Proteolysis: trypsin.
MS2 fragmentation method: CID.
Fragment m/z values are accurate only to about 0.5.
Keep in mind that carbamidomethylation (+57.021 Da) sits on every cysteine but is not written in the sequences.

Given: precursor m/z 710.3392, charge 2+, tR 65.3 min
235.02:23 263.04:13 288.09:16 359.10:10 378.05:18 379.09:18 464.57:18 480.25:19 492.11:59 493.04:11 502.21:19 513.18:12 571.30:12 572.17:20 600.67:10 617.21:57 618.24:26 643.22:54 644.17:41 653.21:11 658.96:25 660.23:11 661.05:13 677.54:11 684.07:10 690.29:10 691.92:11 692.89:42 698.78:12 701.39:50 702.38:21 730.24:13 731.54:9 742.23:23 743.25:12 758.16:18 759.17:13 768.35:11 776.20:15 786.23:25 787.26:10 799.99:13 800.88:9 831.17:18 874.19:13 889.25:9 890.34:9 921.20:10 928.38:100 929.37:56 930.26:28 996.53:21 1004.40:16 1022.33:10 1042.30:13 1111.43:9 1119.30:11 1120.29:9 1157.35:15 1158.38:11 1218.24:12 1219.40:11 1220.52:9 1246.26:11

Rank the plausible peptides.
{"DFDNPTLDDVLR": "99%"}

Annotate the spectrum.
  235.02 a2
  263.04 b2
  288.09 y2
  378.05 b3
  492.11 b4
  493.04 b4 M+1
  502.21 y4
  572.17 b5-NH3
  617.21 y5
  618.24 y5 M+1
  690.29 b6
  701.39 parent-H2O^2
  730.24 y6
  786.23 b7-NH3
  787.26 b7-NH3 M+1
  890.34 a8
  928.38 y8
  929.37 y8 M+1
  1157.35 y10
  1158.38 y10 M+1

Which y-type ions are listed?
y2, y4, y5, y6, y8 and y10.

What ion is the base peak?
m/z 928.38 corresponds to y8, i.e. the last 8 residues (PTLDDVLR), charge 1+.

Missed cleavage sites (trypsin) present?
There are none.

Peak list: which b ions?
b2, b3, b4 and b6.